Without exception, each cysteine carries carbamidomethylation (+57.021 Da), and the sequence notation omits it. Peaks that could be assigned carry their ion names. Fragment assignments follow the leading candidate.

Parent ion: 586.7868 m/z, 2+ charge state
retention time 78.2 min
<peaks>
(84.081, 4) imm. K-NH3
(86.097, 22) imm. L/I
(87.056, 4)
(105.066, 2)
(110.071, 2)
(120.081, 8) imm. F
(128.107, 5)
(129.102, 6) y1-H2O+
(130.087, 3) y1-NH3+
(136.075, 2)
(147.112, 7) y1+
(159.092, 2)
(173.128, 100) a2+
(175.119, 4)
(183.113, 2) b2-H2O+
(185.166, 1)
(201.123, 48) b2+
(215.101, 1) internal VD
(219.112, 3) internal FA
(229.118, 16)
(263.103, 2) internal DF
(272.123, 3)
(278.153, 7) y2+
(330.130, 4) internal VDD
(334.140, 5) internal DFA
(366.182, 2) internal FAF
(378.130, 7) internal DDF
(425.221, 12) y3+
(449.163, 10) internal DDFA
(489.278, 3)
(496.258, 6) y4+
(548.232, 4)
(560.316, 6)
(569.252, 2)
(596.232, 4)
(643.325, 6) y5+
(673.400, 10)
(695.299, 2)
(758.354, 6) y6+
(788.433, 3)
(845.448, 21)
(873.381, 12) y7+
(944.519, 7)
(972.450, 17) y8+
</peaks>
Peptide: SIVDDFAFMK
Est. probability: 99%
Competing matches: none
PTMs: none
Elemental formula: C54H81N11O16S
Matched intensity: 75%
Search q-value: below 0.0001
Protein match: GOLD domain-containing protein (DPMN_086615, A0A9D4KQT4)
Position in protein: 147-156
Protein's organism: Dreissena polymorpha
Observed mass: 1171.559 Da
Order taken from the database: S1-I2
Likely co-fragmented peptide: DLVGDLANSIR/2 at m/z 586.82, with 175.12: y1+; 229.12: b2+; 489.28: y4+; 560.32: y5+; 673.40: y6+; 845.45: y8+; 944.52: y9+

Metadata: The sample derives from Dreissena polymorpha. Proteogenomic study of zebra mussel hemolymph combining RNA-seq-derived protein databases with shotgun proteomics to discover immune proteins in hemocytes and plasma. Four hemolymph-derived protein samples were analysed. Digested with trypsin. Mass spectrometer: Q Exactive.